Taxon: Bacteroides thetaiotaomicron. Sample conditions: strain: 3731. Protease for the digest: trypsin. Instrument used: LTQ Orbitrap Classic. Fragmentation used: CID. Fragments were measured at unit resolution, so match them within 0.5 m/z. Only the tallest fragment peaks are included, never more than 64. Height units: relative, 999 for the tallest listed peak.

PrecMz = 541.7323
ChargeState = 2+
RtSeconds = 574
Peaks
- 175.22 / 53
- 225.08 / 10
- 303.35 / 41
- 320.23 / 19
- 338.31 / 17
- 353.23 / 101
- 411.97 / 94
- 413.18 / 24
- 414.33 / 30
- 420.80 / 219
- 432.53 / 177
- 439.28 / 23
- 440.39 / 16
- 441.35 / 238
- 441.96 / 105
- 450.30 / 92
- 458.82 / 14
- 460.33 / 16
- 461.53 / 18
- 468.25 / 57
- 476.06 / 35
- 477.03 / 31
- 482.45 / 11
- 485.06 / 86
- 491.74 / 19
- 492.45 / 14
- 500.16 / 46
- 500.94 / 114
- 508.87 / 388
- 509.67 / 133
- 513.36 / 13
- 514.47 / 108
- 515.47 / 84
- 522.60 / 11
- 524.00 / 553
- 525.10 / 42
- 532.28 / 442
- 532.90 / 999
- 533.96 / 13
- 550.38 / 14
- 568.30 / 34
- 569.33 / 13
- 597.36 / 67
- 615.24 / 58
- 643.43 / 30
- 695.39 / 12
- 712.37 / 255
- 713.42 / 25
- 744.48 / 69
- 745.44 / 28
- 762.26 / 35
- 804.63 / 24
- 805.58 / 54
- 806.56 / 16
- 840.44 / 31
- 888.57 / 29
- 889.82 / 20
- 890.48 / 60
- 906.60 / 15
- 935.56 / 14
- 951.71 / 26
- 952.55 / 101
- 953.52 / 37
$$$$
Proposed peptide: ELQDM[+15.9949]M[+15.9949]QR [99%]
Chemical formula: C41H71N13O17S2 | Precursor error: -2.9 ppm | Share of listed intensity explained: 39% | Cleavages seen: 6 of 7 | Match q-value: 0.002 | Species: Bacteroides thetaiotaomicron | Order not fixed by the main ion series: E1-L2
Peak assignments:
- 175.22: y1+
- 303.35: y2+
- 353.23: b3-H2O+
- 411.97: y6-H2O++
- 420.80: y6++
- 450.30: y3+
- 468.25: b4-H2O+
- 532.90: parent-H2O++
- 597.36: y4+
- 615.24: b5-H2O+
- 712.37: y5+
- 713.42: y5+ iso1
- 762.26: b6-H2O+
- 840.44: y6+
- 890.48: b7-H2O+